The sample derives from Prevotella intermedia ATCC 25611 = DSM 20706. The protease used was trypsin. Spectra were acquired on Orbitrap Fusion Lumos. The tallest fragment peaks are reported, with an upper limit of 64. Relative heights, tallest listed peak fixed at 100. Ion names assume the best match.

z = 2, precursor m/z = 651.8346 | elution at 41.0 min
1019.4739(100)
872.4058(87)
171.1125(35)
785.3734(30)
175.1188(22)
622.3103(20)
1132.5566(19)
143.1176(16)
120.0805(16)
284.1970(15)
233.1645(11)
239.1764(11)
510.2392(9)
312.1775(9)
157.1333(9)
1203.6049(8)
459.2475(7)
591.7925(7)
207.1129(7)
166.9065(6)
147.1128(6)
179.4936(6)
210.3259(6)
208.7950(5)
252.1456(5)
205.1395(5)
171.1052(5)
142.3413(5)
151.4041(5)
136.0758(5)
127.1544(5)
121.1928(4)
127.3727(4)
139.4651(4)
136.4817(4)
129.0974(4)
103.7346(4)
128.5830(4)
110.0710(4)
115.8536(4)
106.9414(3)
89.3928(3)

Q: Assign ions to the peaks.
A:
175.1188,y1
312.1775,y2
459.2475,y3
622.3103,y4
785.3734,y5
872.4058,y6
1019.4739,y7
510.2392,y7++
1132.5566,y8
1203.6049,y9
171.1125,b2
284.1970,b3
143.1176,a2
110.0710,Imm-H
120.0805,Imm-F
136.0758,Imm-Y

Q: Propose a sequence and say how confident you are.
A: VAIFSYYFHR (near certain, 99%)